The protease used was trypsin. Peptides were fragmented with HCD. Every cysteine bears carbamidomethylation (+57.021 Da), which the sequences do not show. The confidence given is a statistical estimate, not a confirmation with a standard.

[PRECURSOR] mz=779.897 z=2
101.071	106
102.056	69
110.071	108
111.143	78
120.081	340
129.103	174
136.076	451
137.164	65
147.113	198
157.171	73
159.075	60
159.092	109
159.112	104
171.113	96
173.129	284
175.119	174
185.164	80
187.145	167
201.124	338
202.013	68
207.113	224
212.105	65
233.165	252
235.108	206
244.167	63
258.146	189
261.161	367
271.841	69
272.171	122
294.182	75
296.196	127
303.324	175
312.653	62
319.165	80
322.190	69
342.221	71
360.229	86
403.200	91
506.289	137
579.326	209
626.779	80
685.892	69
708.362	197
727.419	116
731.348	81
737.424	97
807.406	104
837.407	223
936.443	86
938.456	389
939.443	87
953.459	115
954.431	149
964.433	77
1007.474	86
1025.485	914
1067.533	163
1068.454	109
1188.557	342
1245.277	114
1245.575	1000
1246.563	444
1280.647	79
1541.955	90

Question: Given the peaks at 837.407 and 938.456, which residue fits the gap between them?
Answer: Difference 101.049, in line with threonine (T) (residue mass 101.048).

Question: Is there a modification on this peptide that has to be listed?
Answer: No, none to report.

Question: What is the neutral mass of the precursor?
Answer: 1557.779 Da = 2 × (m/z − 1.00728).

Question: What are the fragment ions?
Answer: 175.12 = y1 +R, 322.19 = y2 +F, 579.33 = y5 +GTV, 708.36 = y6 +E, 837.41 = y7 +E, 938.46 = y8 +T, 1025.49 = y9 +S, 1188.56 = y10 +Y, 1245.58 = y11 +G, 201.12 = b2 +LS, 1007.47 = y9-18, 296.20 = b3-18, 173.13 = a2, 159.08 = internal GT, 171.11 = internal IG, 258.15 = internal SIG, 102.06 = immonium E, 120.08 = immonium F, 136.08 = immonium Y

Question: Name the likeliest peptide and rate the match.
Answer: LSIGYSTEEGTVFR - probable

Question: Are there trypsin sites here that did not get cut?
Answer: It has none.

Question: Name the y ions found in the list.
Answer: y1, y2, y5, y6, y7, y8, y9, y10 and y11.

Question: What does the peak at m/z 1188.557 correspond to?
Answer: At m/z 1188.557: y10, corresponding to the last 10 residues (YSTEEGTVFR), charge 1+.